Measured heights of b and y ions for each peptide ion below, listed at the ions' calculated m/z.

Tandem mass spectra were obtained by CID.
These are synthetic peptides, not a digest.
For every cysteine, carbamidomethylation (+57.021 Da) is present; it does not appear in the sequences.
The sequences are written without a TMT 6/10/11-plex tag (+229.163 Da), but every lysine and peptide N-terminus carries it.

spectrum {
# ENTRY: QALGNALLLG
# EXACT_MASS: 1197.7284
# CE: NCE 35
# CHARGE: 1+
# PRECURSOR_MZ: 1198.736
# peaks
{358.229, 130} "b_1"
{429.266, 217} "b_2"
{542.350, 261} "b_3"
{599.371, 130} "b_4"
{600.372, 130} "y_6"
{713.414, 434} "b_5"
{784.451, 782} "b_6"
{897.536, 999} "b_7"
{1010.620, 782} "b_8"
{1123.704, 217} "b_9"
}

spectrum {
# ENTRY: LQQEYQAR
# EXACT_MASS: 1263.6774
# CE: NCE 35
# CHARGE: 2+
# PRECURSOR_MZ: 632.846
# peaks
{246.156, 50} "y_2"
{343.254, 400} "b_1"
{374.215, 60} "y_3"
{461.723, 30} "y_7^2+"
{471.313, 340} "b_2"
{537.278, 839} "y_4"
{599.371, 330} "b_3"
{666.321, 130} "y_5"
{728.414, 999} "b_4"
{794.379, 210} "y_6"
{891.477, 310} "b_5"
{922.438, 420} "y_7"
{1019.536, 330} "b_6"
{1090.573, 460} "b_7"
}

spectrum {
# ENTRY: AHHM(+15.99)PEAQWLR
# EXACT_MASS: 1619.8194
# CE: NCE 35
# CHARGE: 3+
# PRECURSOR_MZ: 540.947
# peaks
{175.119, 15} "y_1"
{288.203, 567} "y_2"
{301.207, 60} "b_1"
{361.684, 999} "b_4^2+"
{410.210, 89} "b_5^2+"
{438.266, 597} "b_2"
{450.240, 492} "y_7^2+"
{474.282, 60} "y_3"
{510.250, 30} "b_7^2+"
{523.758, 179} "y_8^2+"
{574.279, 45} "b_8^2+"
{575.325, 224} "b_3"
{592.287, 313} "y_9^2+"
{602.341, 30} "y_4"
{667.319, 30} "b_9^2+"
{673.378, 134} "y_5"
{722.361, 149} "b_4"
{723.861, 75} "b_10^2+"
{802.421, 45} "y_6"
{899.473, 969} "y_7"
{1046.509, 30} "y_8"
}

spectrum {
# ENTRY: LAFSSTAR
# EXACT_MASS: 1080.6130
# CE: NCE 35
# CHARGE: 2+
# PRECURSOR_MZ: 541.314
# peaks
{175.119, 260} "y_1"
{217.622, 100} "y_4^2+"
{246.156, 50} "y_2"
{343.254, 440} "b_1"
{347.204, 30} "y_3"
{370.190, 10} "y_7^2+"
{414.291, 390} "b_2"
{434.236, 80} "y_4"
{521.268, 240} "y_5"
{561.360, 340} "b_3"
{648.392, 370} "b_4"
{668.336, 420} "y_6"
{735.424, 270} "b_5"
{739.373, 999} "y_7"
{836.472, 390} "b_6"
{907.509, 410} "b_7"
}